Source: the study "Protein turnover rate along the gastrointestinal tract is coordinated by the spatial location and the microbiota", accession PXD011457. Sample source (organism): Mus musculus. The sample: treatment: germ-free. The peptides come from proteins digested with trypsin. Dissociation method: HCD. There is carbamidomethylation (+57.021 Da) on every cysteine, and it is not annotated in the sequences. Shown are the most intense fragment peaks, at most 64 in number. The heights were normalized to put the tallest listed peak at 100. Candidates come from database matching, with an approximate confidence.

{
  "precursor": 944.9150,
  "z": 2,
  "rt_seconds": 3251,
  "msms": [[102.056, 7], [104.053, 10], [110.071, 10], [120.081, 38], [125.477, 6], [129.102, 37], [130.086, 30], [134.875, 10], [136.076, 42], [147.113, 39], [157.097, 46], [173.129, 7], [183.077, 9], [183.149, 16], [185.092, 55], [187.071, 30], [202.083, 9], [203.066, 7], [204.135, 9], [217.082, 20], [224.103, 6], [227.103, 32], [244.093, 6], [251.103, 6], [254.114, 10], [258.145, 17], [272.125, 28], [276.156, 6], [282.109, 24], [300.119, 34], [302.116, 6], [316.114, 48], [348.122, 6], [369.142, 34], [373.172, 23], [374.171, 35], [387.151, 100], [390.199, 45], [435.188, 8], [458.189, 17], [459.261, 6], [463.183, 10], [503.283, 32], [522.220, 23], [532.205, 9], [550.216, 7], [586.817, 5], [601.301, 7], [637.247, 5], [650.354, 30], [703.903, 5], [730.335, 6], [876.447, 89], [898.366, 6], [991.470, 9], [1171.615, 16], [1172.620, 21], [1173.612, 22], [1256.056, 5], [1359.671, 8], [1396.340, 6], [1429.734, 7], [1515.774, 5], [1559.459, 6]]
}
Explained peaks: 147.113 [y1 +K] | 276.156 [y2 +E] | 390.199 [y3 +N] | 503.283 [y4 +L] | 650.354 [y5 +F] | 876.447 [y7 +PE] | 991.470 [y8 +D] | 185.092 [b2 +SP] | 272.125 [b3 +S] | 387.151 [b4 +D] | 550.216 [b5 +Y] | 637.247 [b6 +S] | 898.366 [b8 +NF] | 129.102 [y1-H2O] | 130.086 [y1-NH3] | 258.145 [y2-H2O] | 373.172 [y3-NH3] | 254.114 [b3-H2O] | 369.142 [b4-H2O] | 532.205 [b5-H2O] | 157.097 [a2] | 522.220 [a5] | 202.083 [internal SN] | 203.066 [internal SD] | 227.103 [internal PE] | 244.093 [internal NE] | 251.103 [internal YS] | 282.109 [internal PSD-H2O] | 300.119 [internal PSD] | 374.171 [internal PEF] | 463.183 [internal PSDY] | 601.301 [internal PEFLN] | 102.056 [imm. E] | 120.081 [imm. F] | 136.076 [imm. Y]
Best candidate: SPSDYSNFDPEFLNEK (high, 99%)
Chemical formula: C84H117N19O31; Mass error: -0.4 ppm; Bond coverage: 12 of 15; From protein: Protein kinase C delta type (Prkcd, P28867); Observed mass: 1887.815 Da; Residues whose order the peaks leave open: S1-P2, N7-F8, P10-E11